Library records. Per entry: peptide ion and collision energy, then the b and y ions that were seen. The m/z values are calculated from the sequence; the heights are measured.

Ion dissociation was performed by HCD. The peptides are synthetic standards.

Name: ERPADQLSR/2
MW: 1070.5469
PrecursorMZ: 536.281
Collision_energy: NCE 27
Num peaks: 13
175.119 11 y1
286.151 29 b2
375.235 2 y3
393.709 12 y7++
471.759 100 y8++
503.294 60 y4
569.268 52 b5
618.321 4 y5
689.358 2 y6
697.326 5 b6
786.410 62 y7
810.410 4 b7
897.442 8 b8

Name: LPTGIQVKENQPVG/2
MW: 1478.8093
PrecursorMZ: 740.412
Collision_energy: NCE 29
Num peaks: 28
175.108 7 y2
211.144 15 b2
272.160 100 y3
312.192 9 b3
369.213 20 b4
400.219 5 y4
482.297 16 b5
499.767 1 y9++
514.262 1 y5
540.806 3 b10++
604.835 8 b11++
610.356 13 b6
635.344 1 y12++
653.362 16 b12++
683.870 28 y13++
702.896 23 b13++
709.424 22 b7
771.400 13 y7
837.519 5 b8
870.468 11 y8
966.562 4 b9
998.527 21 y9
1080.605 8 b10
1111.611 2 y10
1168.632 8 y11
1208.663 45 b11
1269.680 12 y12
1366.733 1 y13

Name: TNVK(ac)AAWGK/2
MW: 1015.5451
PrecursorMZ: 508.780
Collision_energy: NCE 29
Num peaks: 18
147.113 11 y1
204.134 30 y2
216.098 100 b2
315.166 19 b3
351.700 3 y6++
390.214 39 y3
401.235 22 y7++
458.256 7 y8++
461.251 29 y4
485.272 5 b4
532.288 78 y5
556.309 4 b5
627.346 5 b6
702.393 91 y6
801.462 72 y7
813.425 2 b7
870.447 2 b8
915.505 7 y8